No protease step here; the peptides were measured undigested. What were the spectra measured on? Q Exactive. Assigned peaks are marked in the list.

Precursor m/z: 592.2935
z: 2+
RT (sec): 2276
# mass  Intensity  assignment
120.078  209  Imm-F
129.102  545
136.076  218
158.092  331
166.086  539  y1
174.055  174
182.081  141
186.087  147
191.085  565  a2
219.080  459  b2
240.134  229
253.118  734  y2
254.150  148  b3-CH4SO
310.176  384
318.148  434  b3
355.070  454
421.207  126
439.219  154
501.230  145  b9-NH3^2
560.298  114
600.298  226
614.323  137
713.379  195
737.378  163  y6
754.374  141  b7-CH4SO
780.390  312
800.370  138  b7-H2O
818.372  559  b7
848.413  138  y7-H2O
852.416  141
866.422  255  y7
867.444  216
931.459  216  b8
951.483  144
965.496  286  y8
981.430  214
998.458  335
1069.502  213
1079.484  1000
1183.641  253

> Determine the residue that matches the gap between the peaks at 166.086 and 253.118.
The peaks are 87.032 apart, matching serine (S) with residue mass 87.032.

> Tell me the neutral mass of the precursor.
(m/z − 1.00728) × 2 = 1182.572 Da.

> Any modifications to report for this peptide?
Yes. The peptide carries the following: oxidation on M1.

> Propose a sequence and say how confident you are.
M[Oxidation]AVENKEISF
Confidence in the match: almost certain

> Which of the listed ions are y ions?
y1, y2, y6, y7 and y8.

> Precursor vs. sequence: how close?
m/z calculated: 592.2868. Resulting error: +11.3 ppm.

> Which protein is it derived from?
Eukaryotic translation initiation factor 3 subunit M (EIF3M, Q7L2H7), residues 285 to 294.

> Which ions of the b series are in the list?
b2, b3, b7 and b8.